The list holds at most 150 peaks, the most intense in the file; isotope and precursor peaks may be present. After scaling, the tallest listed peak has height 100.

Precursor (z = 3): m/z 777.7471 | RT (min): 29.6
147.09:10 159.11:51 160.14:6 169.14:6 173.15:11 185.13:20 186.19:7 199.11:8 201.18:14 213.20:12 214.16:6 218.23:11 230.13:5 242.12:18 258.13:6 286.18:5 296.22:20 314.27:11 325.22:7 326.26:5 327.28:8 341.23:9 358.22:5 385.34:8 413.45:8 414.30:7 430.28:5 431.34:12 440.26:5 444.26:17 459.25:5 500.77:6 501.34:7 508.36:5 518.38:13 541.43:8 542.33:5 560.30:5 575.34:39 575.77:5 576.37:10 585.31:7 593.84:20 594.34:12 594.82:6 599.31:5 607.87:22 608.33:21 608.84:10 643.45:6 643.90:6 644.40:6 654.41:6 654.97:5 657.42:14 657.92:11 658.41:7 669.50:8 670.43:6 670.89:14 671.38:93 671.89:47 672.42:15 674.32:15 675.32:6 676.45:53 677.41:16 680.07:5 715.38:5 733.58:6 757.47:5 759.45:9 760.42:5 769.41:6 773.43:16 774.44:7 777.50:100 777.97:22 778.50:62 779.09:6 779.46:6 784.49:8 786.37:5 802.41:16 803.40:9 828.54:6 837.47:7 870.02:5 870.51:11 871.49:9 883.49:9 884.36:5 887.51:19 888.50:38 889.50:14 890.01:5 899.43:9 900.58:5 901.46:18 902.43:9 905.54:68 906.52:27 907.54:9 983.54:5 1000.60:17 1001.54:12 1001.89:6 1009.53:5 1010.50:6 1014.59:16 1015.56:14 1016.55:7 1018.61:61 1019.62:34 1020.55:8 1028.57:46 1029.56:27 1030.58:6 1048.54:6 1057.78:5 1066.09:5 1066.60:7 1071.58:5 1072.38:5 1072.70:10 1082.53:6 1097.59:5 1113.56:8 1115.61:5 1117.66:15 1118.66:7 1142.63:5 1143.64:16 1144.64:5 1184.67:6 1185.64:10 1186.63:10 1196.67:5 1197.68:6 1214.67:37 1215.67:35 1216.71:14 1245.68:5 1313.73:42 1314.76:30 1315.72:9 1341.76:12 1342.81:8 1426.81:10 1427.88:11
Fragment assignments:
* 147.09 = y1
* 159.11 = immonium W
* 173.15 = a2
* 201.18 = b2
* 218.23 = y2
* 286.18 = a3
* 296.22 = b3-H2O
* 314.27 = b3
* 385.34 = a4
* 431.34 = y4
* 518.38 = y5
* 541.43 = b5
* 575.34 = y6
* 607.87 = b10 2+
* 657.42 = b11 2+
* 669.50 = b6
* 676.45 = y7
* 677.41 = y7 13C
* 759.45 = y8-H2O
* 784.49 = b7
* 828.54 = b14 2+
* 888.50 = y9-NH3
* 889.50 = y9-NH3 13C
* 905.54 = y9
* 906.52 = y9 13C
* 1009.53 = y18 2+
* 1018.61 = y10
* 1019.62 = y10 13C
* 1028.57 = b9
* 1029.56 = b9 13C
* 1066.09 = y19 2+
* 1117.66 = y11
* 1118.66 = y11 13C
* 1196.67 = b10-H2O
* 1214.67 = b10
* 1215.67 = b10 13C
* 1313.73 = b11
* 1314.76 = b11 13C
* 1426.81 = b12
* 1427.88 = b12 13C
ID: VTLVQKDDEWVIQTTGSNVAK
Est. probability: 0.99
Formula: C102H167N27O35
Calculated mass: 2330.2118 Da
Mass error: +3.3 ppm
Cleavages seen: 15 of 20
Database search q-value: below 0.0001
Species: Nitrosopumilus maritimus

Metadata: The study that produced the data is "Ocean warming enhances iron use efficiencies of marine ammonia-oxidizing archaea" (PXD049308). Sampled organism(s): Nitrosopumilus maritimus SCM1. Sample details: strain: SCM1; material: whole cells; medium: trace metal clean medium with 1 mM ammonia. Proteolysis: trypsin. The instrument used was Orbitrap Fusion. MS2 resolution: low (0.5 m/z tolerance).